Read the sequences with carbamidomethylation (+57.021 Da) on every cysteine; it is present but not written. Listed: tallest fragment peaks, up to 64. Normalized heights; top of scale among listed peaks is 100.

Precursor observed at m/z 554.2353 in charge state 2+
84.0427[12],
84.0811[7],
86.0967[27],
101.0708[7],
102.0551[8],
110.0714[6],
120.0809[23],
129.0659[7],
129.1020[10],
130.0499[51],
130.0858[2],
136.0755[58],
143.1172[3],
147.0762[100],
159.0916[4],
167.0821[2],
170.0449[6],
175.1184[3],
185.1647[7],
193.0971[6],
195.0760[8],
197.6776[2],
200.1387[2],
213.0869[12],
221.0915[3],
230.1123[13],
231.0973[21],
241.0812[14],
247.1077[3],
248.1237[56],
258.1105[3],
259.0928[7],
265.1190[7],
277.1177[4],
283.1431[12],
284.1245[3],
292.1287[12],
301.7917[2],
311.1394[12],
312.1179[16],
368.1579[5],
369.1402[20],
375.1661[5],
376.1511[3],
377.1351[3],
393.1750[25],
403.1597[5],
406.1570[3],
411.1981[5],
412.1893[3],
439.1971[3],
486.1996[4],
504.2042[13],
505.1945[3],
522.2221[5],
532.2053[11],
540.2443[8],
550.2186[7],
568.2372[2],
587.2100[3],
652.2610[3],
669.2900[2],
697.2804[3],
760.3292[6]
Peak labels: 101.07 immonium Q | 102.06 a1 | 120.08 immonium F | 129.07 y1-H2O | 130.05 y1-NH3 | 136.08 immonium Y | 147.08 y1 | 193.10 GY-CO internal | 221.09 GY internal | 230.11 y2-H2O | 231.10 a2 | 241.08 b2-H2O | 247.11 YT-H2O internal | 248.12 y2 | 258.11 EAG internal | 259.09 b2 | 265.12 YT internal | 283.14 YF-CO internal | 292.13 AGY internal | 311.14 YF internal | 312.12 b3-H2O | 368.16 GYF internal | 369.14 b4-H2O | 393.18 y3-H2O | 412.19 FYT internal | 439.20 AGYF internal | 522.22 a5 | 532.21 b5-H2O | 540.24 y4-H2O | 550.22 b5 | 669.29 a6 | 697.28 b6 | 760.33 y6-H2O
Top hit: EEAGYFYTQ
Conf.: 0.99
Alternative assignments: none in contention
Precursor error: +0.4 ppm
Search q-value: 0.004
Residues the ladder does not order: A3-Y5

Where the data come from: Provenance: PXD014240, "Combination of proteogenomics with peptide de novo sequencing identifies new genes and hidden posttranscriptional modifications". organism=Sordaria macrospora. Protein cleavage by trypsin.